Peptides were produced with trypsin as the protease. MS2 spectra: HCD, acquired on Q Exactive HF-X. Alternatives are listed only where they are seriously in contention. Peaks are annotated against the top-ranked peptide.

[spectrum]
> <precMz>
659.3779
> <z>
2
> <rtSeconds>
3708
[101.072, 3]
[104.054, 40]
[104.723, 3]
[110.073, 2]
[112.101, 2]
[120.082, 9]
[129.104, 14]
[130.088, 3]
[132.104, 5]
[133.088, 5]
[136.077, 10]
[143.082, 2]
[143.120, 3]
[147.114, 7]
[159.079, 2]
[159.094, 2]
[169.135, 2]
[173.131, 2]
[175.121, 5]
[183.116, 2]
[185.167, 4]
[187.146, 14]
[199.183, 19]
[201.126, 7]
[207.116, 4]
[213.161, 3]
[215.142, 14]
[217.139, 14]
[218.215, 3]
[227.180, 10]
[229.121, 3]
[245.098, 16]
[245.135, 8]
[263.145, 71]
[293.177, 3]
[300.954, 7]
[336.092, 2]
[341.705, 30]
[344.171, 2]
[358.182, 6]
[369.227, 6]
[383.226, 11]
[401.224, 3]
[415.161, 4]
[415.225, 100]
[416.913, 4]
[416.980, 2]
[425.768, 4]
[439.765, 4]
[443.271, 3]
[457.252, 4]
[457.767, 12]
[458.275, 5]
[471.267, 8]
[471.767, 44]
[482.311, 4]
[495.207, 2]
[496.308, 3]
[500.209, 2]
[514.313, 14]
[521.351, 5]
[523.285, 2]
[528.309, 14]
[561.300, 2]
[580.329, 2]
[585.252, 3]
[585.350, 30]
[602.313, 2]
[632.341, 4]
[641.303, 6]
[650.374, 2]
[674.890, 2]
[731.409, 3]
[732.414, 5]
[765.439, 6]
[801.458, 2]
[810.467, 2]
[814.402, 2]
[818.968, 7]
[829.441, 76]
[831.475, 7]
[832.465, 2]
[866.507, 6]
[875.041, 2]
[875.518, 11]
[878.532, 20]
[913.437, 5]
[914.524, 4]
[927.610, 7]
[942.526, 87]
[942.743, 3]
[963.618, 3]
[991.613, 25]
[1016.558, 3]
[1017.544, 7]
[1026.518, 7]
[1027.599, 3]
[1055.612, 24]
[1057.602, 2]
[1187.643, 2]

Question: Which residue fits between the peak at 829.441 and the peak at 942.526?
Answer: With a residue mass of 113.084, leucine or isoleucine (L/I) matches the gap of 113.085.

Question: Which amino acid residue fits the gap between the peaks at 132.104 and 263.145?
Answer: Gap of 131.041 observed, consistent with residue mass 131.040 for methionine (M).

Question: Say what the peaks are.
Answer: {"132.10": "y1", "263.15": "y2", "585.35": "b5", "293.18": "b5^2+", "341.71": "b6^2+", "829.44": "b7", "415.23": "b7^2+", "942.53": "b8", "471.77": "b8^2+", "1055.61": "b9", "528.31": "b9^2+", "245.14": "y2-18", "521.35": "b5-64", "765.44": "b7-64", "878.53": "b8-64", "991.61": "b9-64", "650.37": "precursor-18^2+", "185.17": "int. VL-28", "199.18": "int. LI-28", "213.16": "int. VL", "227.18": "int. LI", "245.10": "int. PM(ox)", "358.18": "int. LPM(ox)", "457.25": "int. PM(ox)VL", "471.27": "int. LPM(ox)L", "602.31": "int. PM(ox)LIM", "104.05": "immonium M"}

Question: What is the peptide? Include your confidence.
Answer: KPM(ox)VLPM(ox)LIMI (95%)

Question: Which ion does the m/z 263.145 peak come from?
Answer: m/z: 263.145 | Ion: y2 | Description: the last 2 residues (MI), charge 1+